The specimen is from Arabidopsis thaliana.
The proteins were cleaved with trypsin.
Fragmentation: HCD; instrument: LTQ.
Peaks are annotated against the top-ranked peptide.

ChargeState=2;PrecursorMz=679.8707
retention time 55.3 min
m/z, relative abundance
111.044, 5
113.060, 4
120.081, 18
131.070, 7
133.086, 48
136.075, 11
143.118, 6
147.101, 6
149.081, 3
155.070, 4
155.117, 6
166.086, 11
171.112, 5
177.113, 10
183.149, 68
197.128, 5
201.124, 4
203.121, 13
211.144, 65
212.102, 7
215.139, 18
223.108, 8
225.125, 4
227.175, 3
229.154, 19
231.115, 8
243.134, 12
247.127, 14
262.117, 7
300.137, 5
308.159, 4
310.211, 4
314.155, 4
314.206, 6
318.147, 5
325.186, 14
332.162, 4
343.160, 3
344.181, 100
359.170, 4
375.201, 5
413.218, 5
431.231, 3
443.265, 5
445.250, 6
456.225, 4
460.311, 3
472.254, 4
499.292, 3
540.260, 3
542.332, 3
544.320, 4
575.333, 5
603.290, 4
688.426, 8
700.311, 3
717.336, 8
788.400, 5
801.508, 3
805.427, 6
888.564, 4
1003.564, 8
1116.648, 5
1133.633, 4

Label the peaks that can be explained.
y2 247.127, y3 344.181, b2 231.115, b3 318.147, b4 431.231, b5 544.320, b7 805.427, b3-18 300.137, b4-18 413.218, b7-17 788.400, a2 203.121, MSL-18 internal 314.155, SLL internal 314.206, NPI internal 325.186, MSL internal 332.162, FNP internal 359.170, LFN internal 375.201, LFNP internal 472.254, immonium F 120.081

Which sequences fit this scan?
  VMSLLFNPIPLD (0.99)

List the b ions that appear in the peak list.
b2, b3, b4, b5 and b7.

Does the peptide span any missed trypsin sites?
Count: 0.

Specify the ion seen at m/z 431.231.
At m/z 431.231 the ion is b4, which denotes the first 4 residues (VMSL), charge 1+.

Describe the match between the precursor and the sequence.
The error is -3.5 ppm, given a calculated m/z of 679.8731.